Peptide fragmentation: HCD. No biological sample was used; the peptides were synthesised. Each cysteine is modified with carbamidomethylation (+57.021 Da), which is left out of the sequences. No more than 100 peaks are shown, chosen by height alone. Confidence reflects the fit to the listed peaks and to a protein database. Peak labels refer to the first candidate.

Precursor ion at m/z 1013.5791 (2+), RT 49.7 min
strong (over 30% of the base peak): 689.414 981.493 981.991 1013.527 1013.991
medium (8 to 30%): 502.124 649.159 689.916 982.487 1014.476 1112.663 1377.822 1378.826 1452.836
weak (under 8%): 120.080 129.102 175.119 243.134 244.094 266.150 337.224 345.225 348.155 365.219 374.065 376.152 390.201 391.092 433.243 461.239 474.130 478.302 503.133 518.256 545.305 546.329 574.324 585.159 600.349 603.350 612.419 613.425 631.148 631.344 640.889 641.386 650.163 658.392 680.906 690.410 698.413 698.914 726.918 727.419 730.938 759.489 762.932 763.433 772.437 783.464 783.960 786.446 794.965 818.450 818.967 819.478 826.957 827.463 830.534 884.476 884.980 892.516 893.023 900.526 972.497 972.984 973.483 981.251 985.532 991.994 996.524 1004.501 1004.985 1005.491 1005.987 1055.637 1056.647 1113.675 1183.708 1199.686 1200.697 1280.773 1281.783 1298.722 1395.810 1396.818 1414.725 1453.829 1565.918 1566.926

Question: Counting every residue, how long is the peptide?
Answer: It has 19 residues.

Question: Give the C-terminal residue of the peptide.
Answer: Arginine [R].

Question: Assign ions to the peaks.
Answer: immonium F (120.080) | y1 (175.119) | b2 (243.134) | internal EFA (348.155) | b3 (390.201) | a4 (433.243) | b4 (461.239) | a5 (546.329) | b5 (574.324) | y11(2+) (600.349) | a6 (603.350) | y5 (612.419) | y5 M+1 (613.425) | b6 (631.344) | y13(2+) (698.413) | y13(2+) M+1 (698.914) | y14(2+) (726.918) | y14(2+) M+1 (727.419) | y6 (759.489) | y15(2+) (783.464) | y15(2+) M+1 (783.960) | b8 (827.463) | y7 (830.534) | y17(2+) (892.516) | y17(2+) M+1 (893.023) | y9 (1055.637) | y9 M+1 (1056.647) | y10 (1112.663) | y10 M+1 (1113.675) | y11 (1199.686) | y11 M+1 (1200.697) | y13 (1395.810) | y13 M+1 (1396.818) | b14 (1414.725) | y14 (1452.836) | y14 M+1 (1453.829) | y15 (1565.918) | y15 M+1 (1566.926)

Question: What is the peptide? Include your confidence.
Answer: LEFALGPVSGPQAFPKLVR
Conf.: confident
Next best: none close

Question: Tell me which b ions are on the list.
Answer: b2, b3, b4, b5, b6, b8 and b14.

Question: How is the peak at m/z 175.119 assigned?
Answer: What appears at m/z 175.119 is y1, namely the last residue (R), charge 1+.

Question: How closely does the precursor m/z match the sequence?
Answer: The computed m/z is 1013.5778; the error is therefore +1.2 ppm.